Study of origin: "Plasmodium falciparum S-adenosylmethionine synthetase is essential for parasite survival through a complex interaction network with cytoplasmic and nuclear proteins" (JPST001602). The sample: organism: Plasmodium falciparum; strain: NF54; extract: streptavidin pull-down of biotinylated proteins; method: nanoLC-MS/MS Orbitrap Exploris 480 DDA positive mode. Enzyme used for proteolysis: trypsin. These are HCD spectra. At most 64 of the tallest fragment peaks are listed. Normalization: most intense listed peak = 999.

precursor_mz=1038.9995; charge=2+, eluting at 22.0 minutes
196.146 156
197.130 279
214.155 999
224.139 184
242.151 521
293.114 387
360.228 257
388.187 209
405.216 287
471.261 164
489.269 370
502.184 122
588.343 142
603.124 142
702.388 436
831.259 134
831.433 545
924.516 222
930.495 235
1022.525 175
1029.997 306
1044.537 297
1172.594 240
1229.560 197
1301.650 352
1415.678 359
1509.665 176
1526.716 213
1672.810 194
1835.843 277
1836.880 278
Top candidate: QIYEQNEQNVENVENVK [99%]
Matched intensity: 81%
Backbone bonds with an ion: 12 of 16
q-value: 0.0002
Fragment assignments:
214.155 → a2+
224.139 → b2-H2O+
242.151 → b2+
293.114 → YE internal
360.228 → y3+
388.187 → b3-NH3+
405.216 → b3+
471.261 → y4-H2O+
489.269 → y4+
588.343 → y5+
702.388 → y6+
831.433 → y7+
930.495 → y8+
1029.997 → parent-H2O++
1044.537 → y9+
1172.594 → y10+
1229.560 → b10-NH3+
1301.650 → y11+
1415.678 → y12+
1526.716 → y13-NH3+
1672.810 → y14+
1835.843 → y15+